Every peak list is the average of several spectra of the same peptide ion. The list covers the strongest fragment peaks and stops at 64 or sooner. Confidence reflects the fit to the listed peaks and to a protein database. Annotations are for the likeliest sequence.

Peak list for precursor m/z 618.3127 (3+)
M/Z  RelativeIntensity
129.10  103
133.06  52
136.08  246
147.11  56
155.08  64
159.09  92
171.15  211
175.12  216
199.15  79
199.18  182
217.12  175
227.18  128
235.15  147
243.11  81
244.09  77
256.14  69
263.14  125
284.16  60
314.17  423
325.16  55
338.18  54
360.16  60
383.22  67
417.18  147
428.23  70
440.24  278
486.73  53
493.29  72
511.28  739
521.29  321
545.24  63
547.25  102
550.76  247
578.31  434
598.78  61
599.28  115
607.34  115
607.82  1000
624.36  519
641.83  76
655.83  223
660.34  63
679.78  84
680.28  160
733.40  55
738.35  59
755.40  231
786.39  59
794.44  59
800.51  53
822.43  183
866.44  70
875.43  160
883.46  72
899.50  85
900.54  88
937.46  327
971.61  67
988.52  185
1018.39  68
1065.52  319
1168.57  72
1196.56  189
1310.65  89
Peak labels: 175.12 [y1], 383.22 [y3], 440.24 [y4], 511.28 [y5], 256.14 [y5^2+], 624.36 [y6], 607.34 [y6-NH3], 325.16 [b3-NH3], 521.29 [b5-NH3], 578.31 [b6-NH3], 338.18 [b7-NH3^2+], 822.43 [b8-NH3], 937.46 [b9-NH3], 1065.52 [b10-NH3], 360.16 [internal PFD], 417.18 [internal GPFD]
Likeliest peptide: QGRPVGPFDQM[Oxidation]IAGHAR, uncertain; else QGRPVGP[Oxidation]FDQMIAGHAR, uncertain

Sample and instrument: The sample is from Escherichia coli. The peptide ions were fragmented by HCD.